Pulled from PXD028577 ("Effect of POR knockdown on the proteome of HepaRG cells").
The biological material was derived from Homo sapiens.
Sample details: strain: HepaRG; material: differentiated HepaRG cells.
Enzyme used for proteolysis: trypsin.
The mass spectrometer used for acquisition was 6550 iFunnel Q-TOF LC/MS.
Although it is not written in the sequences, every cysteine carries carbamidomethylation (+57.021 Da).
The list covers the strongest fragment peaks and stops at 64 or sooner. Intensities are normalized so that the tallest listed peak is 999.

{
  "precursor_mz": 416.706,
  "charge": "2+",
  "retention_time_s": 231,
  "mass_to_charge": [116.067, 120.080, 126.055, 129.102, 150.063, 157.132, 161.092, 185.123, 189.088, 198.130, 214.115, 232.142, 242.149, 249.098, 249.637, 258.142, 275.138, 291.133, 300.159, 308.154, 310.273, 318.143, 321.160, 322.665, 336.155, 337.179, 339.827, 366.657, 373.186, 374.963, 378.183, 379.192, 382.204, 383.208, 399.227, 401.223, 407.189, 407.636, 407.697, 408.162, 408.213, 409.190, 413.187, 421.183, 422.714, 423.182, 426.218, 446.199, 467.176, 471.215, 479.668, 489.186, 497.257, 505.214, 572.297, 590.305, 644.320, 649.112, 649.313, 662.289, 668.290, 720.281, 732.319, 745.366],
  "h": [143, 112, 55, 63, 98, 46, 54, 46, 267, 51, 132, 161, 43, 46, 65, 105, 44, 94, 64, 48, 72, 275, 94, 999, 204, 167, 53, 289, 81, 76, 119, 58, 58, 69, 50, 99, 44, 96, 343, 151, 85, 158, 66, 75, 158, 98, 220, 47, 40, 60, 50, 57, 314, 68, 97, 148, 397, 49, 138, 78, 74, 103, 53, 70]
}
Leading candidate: STFAGHGR
Confidence: 0.99
Next best: n/a
Formula: C35H53N13O11
Theoretical neutral mass: 831.3987 Da
Precursor neutral mass: 831.397 Da
Stretches of unproven order: G5-H6, G7-R8
Explained peaks: y2 232.142, y4 426.218, y5 497.257, y6 644.320, y6++ 322.665, y7 745.366, y7++ 373.186, b2 189.088, b3 336.155, b4 407.189, y4-NH3 409.190, b3-H2O 318.143, b5-H2O 446.199, a2 161.092, a3 308.154, a4 379.192, precursor-H2O++ 407.697, imm F 120.080